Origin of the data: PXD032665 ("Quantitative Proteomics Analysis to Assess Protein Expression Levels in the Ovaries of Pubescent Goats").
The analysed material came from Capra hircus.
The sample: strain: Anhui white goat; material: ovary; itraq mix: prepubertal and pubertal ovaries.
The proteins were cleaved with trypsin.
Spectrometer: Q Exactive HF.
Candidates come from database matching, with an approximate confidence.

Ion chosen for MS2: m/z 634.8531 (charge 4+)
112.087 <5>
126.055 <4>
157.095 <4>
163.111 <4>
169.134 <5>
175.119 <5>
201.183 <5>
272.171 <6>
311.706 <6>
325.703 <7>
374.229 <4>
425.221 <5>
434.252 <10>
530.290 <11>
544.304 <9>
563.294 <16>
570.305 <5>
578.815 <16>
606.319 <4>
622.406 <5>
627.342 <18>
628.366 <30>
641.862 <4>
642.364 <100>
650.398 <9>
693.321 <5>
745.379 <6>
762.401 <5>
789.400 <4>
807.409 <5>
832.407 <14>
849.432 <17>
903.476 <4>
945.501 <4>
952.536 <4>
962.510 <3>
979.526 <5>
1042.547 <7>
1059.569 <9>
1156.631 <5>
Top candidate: [+304.2054]-EEAPSLRPVPPPISGGGYRPR
Match probability: 0.99
Molecular formula: C106[13C]7H182N33[15N]O32
Explained intensity: 72%
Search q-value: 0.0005
Measured neutral mass: 2535.383 Da
Order not fixed by the main ion series: A3-R7, P8-V9, G15-R19
Identified fragments: [(175.119, "y1"), (272.171, "y2"), (762.401, "y7"), (849.432, "y8"), (425.221, "y8^2+"), (962.510, "y9"), (1059.569, "y10"), (530.290, "y10^2+"), (1156.631, "y11"), (578.815, "y11^2+"), (627.342, "y12^2+"), (434.252, "b1"), (563.294, "b2"), (544.304, "b7^2+"), (642.364, "b9^2+"), (745.379, "y7-NH3"), (832.407, "y8-NH3"), (945.501, "y9-NH3"), (1042.547, "y10-NH3"), (570.305, "y11-NH3^2+"), (650.398, "internal PSLRPV"), (112.087, "imm. R-NH3")]